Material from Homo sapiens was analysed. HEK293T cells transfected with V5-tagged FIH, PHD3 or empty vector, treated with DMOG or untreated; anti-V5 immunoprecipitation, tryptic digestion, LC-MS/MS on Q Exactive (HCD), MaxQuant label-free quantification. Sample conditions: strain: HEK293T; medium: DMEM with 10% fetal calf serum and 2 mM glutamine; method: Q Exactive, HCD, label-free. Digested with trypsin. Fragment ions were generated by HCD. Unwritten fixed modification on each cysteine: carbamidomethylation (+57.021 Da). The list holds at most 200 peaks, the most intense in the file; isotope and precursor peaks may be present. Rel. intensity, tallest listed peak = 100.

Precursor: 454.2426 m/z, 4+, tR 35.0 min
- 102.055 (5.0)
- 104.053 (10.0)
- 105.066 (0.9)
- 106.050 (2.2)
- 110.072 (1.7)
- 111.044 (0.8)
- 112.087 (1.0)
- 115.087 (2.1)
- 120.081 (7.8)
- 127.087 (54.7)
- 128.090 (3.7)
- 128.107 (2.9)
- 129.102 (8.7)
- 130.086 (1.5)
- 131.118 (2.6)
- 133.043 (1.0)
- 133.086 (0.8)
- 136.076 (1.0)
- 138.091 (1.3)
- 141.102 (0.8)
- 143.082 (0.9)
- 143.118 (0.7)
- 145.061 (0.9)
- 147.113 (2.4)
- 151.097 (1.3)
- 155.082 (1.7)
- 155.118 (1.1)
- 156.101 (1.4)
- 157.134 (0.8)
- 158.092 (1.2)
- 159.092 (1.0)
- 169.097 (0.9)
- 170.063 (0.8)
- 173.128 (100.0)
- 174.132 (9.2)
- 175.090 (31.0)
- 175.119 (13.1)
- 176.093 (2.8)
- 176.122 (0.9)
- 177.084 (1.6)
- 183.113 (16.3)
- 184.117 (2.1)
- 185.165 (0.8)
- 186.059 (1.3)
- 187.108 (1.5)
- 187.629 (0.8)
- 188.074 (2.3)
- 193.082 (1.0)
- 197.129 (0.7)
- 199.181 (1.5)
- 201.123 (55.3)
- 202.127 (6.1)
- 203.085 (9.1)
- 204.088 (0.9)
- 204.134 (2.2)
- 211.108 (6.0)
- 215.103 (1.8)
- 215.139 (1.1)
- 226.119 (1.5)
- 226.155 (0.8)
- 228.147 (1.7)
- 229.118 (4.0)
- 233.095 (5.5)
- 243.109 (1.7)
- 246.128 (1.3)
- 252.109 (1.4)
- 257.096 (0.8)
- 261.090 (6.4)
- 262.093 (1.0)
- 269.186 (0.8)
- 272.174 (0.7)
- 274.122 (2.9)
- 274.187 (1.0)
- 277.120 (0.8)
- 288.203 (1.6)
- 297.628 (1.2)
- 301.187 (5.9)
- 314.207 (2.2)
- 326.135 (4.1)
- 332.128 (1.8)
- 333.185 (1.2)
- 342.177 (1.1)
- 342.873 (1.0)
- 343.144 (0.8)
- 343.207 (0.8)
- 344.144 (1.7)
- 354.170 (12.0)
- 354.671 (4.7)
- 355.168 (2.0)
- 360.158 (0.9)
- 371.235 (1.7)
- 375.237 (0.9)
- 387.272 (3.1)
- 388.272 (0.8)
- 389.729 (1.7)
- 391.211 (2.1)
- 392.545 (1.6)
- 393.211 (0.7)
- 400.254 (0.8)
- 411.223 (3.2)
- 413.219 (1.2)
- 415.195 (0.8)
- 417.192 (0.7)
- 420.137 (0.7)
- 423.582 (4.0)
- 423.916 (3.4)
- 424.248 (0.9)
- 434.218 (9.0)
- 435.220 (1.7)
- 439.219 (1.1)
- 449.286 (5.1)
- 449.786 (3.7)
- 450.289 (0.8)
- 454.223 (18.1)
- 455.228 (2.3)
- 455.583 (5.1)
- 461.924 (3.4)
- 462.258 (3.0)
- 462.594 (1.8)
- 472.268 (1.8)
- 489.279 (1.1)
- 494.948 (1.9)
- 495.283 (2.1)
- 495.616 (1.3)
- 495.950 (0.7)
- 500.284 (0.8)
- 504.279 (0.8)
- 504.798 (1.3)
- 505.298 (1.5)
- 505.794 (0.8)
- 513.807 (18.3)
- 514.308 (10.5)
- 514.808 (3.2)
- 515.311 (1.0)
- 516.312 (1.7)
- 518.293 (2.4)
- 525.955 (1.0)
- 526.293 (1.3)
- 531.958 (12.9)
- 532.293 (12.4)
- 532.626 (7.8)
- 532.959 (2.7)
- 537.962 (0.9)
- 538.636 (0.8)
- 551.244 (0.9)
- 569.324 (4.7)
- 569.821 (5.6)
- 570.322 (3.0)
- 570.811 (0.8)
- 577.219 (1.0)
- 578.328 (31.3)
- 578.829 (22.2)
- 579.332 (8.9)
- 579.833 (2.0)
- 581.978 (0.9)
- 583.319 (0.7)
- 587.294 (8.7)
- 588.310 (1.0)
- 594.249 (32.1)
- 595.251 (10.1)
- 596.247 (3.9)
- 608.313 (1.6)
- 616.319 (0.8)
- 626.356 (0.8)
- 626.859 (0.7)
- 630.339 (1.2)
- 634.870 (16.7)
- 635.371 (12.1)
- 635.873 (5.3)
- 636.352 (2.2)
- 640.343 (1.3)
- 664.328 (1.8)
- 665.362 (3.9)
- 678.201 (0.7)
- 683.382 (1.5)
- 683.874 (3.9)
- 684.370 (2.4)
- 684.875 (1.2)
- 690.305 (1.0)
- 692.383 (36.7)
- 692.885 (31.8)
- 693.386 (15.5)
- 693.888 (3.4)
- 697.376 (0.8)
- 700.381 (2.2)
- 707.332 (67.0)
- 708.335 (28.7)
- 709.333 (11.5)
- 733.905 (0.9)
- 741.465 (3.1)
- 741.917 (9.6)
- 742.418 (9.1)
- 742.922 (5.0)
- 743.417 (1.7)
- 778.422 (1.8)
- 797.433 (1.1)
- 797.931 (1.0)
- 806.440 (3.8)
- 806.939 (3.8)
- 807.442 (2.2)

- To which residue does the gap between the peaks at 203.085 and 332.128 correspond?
  The observed gap, 129.043, agrees with the residue mass of glutamate (E), 129.043.

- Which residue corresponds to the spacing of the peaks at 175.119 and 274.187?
  A gap of 99.068 fits valine (V), residue mass 99.068.

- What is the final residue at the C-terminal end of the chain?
  Arginine, symbol R.

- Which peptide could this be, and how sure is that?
  AMEVDIEERPKELVR
Posterior probability: 99%

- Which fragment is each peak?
  immonium E (102.06) | immonium M (104.05) | immonium R-NH3 (112.09) | y1-NH3 (158.09) | a2 (175.09) | y1 (175.12) | a2 iso1 (176.09) | y1 iso1 (176.12) | b2 (203.09) | b2 iso1 (204.09) | y2 (274.19) | internal EVD-H2O (326.14) | b3 (332.13) | y8^3+ (342.87) | y8^3+ iso1 (343.21) | internal EVD (344.14) | internal MEV (360.16) | y6^2+ (371.24) | y3 (387.27) | y3 iso1 (388.27) | internal EER (415.20) | y10^3+ (423.58) | y10^3+ iso1 (423.92) | y10^3+ iso2 (424.25) | y7^2+ (449.29) | y7^2+ iso1 (449.79) | y7^2+ iso2 (450.29) | y11^3+ (461.92) | y11^3+ iso1 (462.26) | y11^3+ iso2 (462.59) | y12^3+ (494.95) | y12^3+ iso1 (495.28) | y12^3+ iso2 (495.62) | y12^3+ iso3 (495.95) | y8-H2O^2+ (504.80) | y8-NH3^2+ (505.30) | y8^2+ (513.81) | y8^2+ iso1 (514.31) | y8^2+ iso2 (514.81) | y8^2+ iso3 (515.31) | y4 (516.31) | y13^3+ (537.96) | y9-H2O^2+ (569.32) | y9-H2O^2+ iso1 (569.82) | y9-H2O^2+ iso2 (570.32) | y9^2+ (578.33) | y9^2+ iso1 (578.83) | y9^2+ iso2 (579.33) | y9^2+ iso3 (579.83) | y10-NH3^2+ (626.36) | y10-NH3^2+ iso1 (626.86) | y10^2+ (634.87) | y10^2+ iso1 (635.37) | y10^2+ iso2 (635.87) | y11-H2O^2+ (683.38) | y11-NH3^2+ (683.87) | y11-NH3^2+ iso1 (684.37) | y11-NH3^2+ iso2 (684.88) | y11^2+ (692.38) | y11^2+ iso1 (692.89) | y11^2+ iso2 (693.39) | y11^2+ iso3 (693.89) | y6 (741.47) | y12^2+ (741.92) | y12^2+ iso1 (742.42) | y12^2+ iso2 (742.92) | y12^2+ iso3 (743.42) | y13-H2O^2+ (797.43) | y13-H2O^2+ iso1 (797.93) | y13^2+ (806.44) | y13^2+ iso1 (806.94) | y13^2+ iso2 (807.44)

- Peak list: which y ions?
  y1, y2, y3, y4, y6, y7, y8, y9, y10, y11, y12 and y13.